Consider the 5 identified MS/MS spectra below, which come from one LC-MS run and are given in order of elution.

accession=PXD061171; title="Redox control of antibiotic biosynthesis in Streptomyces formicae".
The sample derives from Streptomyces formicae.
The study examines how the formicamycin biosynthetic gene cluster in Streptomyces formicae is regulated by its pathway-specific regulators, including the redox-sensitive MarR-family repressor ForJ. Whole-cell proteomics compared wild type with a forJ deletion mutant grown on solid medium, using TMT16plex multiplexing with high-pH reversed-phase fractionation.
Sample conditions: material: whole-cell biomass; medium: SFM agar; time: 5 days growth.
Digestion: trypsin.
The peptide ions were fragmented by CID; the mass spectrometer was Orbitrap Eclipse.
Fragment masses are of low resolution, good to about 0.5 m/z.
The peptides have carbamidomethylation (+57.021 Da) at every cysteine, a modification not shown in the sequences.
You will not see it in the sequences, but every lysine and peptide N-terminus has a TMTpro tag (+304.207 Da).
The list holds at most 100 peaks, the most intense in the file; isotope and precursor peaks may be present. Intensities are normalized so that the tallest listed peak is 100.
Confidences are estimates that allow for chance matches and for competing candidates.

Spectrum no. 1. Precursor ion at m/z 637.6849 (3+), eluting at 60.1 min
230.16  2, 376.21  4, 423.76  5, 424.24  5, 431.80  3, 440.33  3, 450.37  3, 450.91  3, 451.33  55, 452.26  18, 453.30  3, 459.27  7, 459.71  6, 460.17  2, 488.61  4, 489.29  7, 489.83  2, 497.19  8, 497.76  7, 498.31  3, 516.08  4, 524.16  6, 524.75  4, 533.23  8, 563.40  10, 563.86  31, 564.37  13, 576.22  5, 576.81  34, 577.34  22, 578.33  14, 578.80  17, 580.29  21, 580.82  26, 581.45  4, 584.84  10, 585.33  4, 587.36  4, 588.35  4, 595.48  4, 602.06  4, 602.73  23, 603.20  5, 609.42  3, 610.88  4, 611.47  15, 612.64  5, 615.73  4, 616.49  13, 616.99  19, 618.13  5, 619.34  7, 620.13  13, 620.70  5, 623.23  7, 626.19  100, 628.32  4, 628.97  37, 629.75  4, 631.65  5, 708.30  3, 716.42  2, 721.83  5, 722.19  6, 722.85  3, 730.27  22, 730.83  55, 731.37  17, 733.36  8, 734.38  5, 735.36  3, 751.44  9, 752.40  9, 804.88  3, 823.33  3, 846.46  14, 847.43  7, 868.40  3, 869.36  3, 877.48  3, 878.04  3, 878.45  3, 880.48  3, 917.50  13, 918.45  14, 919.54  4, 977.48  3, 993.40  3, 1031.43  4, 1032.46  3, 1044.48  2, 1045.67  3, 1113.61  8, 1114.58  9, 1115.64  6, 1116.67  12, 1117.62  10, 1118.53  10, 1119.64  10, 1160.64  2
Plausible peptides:
#1 ADQGGLANQNWK at M+1 - 0.95
Share of listed intensity explained: 21%; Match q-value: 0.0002; Residues whose order the peaks leave open: A1-L6, N10-W11
Ions assigned: y1 451.33, y1 isotope 452.26, y6++ 533.23, b9++ 580.29, b11++ 730.83, y3 751.44, b6 846.46, b6 isotope 847.43, b7 917.50, y5 993.40, b8 1031.43, b8 isotope 1032.46

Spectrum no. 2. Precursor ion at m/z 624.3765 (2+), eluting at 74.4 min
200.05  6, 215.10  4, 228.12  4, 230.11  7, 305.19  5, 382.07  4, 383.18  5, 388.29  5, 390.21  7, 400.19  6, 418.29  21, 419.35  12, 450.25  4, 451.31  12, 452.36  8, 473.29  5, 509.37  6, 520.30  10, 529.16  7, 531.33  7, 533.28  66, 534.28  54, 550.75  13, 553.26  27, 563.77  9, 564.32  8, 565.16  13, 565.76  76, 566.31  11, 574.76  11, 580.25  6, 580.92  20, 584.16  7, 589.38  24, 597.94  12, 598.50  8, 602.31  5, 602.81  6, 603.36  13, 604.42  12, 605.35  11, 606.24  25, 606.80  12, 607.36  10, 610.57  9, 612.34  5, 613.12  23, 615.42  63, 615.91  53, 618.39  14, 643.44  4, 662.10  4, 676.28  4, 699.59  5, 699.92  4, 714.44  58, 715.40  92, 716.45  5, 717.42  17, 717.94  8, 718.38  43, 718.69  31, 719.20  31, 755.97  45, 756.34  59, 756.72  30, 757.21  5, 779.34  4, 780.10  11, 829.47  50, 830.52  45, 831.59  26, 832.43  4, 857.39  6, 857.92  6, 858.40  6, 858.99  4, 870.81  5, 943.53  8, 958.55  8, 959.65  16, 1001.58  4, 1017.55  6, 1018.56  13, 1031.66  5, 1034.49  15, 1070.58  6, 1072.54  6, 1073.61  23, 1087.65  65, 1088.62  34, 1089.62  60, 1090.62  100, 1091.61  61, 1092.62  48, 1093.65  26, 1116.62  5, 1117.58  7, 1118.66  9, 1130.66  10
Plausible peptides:
#1 IDALLQNR at M+1 - 0.90
Share of listed intensity explained: 13%; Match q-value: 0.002; Residues whose order the peaks leave open: L5-Q6
Ions assigned: a1 390.21, y3-NH3 400.19, b1 418.29, b2 533.28, y5 643.44, y6 714.44, b4 717.42, y7 829.47, b6 958.55, b7 1072.54

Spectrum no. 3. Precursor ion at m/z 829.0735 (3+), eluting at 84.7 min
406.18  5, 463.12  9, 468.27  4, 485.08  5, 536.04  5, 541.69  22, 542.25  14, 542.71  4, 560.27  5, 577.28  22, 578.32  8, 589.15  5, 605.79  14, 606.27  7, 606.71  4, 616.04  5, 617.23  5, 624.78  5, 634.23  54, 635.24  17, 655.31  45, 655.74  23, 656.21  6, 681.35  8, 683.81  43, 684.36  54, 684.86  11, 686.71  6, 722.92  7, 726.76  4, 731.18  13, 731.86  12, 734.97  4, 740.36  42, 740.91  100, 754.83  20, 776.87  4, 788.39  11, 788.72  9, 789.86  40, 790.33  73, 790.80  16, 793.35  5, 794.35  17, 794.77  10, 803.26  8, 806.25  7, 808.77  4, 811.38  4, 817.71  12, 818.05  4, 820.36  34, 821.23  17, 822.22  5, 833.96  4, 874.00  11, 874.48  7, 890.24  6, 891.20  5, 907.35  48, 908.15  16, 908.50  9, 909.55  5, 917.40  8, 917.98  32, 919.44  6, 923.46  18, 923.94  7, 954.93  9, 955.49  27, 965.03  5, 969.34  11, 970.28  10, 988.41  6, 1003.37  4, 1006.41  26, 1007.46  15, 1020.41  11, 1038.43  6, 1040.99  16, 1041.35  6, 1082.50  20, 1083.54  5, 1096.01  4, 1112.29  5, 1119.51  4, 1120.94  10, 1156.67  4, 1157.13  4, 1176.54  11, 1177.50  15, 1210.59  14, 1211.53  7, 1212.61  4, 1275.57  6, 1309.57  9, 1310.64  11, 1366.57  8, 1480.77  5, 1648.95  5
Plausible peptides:
#1 DEAGEYIQVGIVSWGNGCAR - 0.99
Share of listed intensity explained: 50%; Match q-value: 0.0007; Residues whose order the peaks leave open: D1-E5, Y6-I7, A19-R20
Ions assigned: y3 406.18, y4 463.12, b7++ 541.69, y5 577.28, y5 isotope 578.32, b8++ 605.79, y6-NH3 617.23, y6 634.23, y6 isotope 635.24, b9++ 655.31, b10++ 683.81, b11++ 740.36, b5-H2O 788.39, b12++ 790.33, y7-NH3 803.26, b5 806.25, y7 820.36, y7 isotope 821.23, y8 907.35, y8 isotope 908.15, b14-H2O++ 917.40, b15++ 954.93, b6 or y18++ 969.34, y9-H2O 988.41, y9 1006.41, y9 isotope 1007.46, b17++ 1040.99, b7 1082.50, b7 isotope 1083.54, y10 1119.51, b18++ 1120.94, y11 1176.54, b8 1210.59, b8 isotope 1211.53, y12 1275.57, b9 1309.57, b10 1366.57

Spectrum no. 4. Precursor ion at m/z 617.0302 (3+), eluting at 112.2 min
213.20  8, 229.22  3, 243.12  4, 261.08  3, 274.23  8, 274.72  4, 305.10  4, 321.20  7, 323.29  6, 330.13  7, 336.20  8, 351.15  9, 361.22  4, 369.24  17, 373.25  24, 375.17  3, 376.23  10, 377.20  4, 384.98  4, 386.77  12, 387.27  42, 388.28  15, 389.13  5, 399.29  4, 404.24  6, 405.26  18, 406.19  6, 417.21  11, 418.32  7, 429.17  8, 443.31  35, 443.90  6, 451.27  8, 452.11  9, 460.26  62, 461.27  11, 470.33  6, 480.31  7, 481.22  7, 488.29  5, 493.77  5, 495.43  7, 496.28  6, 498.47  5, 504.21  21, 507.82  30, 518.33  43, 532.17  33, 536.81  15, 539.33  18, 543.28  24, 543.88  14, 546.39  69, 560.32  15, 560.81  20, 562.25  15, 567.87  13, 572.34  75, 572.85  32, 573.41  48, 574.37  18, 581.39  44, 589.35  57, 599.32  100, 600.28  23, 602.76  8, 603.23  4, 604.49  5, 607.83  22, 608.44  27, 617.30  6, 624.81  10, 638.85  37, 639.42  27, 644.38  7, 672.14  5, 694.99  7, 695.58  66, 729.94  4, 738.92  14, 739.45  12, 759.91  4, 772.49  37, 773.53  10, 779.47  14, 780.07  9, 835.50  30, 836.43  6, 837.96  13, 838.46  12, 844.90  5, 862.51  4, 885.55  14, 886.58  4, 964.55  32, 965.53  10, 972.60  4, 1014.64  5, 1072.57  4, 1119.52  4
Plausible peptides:
#1 AVSPLIEN[Deamidated]FLSVVR - 0.90
Share of listed intensity explained: 35%; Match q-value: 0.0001; Residues whose order the peaks leave open: V2-S3, P4-L5, N8-F9
Ions assigned: y2 274.23, y3 373.25, b1 376.23, y4-NH3 or b6++ 443.31, y4 460.26, y4 isotope 461.27, b7++ 507.82, y9++ 539.33, b3 562.25, y5 573.41, y5 isotope 574.37, b9++ 638.85, y11++ 644.38, b10++ 695.58, b11-H2O++ 729.94, b11++ 738.92, b5 772.49, b5 isotope 773.53, b12-H2O++ 779.47, y7 835.50, y7 isotope 836.43, b13++ 837.96, b6 885.55, b6 isotope 886.58, y8 964.55, y8 isotope 965.53, b7 1014.64

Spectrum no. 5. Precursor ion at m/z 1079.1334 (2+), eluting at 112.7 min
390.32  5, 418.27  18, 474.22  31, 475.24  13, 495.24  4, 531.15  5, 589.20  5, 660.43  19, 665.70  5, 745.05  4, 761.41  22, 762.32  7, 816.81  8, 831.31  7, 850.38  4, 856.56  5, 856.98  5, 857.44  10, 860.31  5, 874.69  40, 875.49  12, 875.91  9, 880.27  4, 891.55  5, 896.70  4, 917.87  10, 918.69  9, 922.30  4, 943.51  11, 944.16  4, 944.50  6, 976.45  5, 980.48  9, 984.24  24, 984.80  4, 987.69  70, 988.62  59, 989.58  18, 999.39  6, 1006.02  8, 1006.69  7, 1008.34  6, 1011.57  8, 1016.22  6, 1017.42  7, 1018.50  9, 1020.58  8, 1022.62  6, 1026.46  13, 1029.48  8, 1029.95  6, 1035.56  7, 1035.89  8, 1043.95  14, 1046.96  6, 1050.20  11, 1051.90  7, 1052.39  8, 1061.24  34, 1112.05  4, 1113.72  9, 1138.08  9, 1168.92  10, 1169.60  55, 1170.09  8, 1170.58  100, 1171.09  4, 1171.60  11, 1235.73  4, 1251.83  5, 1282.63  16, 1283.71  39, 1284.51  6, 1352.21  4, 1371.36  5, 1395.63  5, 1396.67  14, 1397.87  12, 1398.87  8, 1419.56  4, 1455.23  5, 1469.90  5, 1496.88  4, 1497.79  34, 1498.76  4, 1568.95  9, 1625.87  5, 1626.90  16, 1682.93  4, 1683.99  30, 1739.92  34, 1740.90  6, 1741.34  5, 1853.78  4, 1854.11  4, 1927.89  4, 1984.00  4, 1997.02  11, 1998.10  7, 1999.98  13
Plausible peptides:
#1 LLETLLPELAAVDGIER at M+1 - 0.99
Share of listed intensity explained: 32%; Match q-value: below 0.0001; Residues whose order the peaks leave open: P7-E8, L9-A10, A11-V12, I15-R17
Ions assigned: a1 390.32, b1 418.27, y4 474.22, y4 isotope 475.24, y5 589.20, b3 660.43, b4 761.41, b4 isotope 762.32, b5-H2O 856.56, b5 874.69, y9 943.51, b6 987.69, y11 1169.60, y12 1282.63, b10 1397.87, b10 isotope 1398.87, y14 1496.88, y15 1625.87, b13 1682.93, b14 1739.92, b14 isotope 1740.90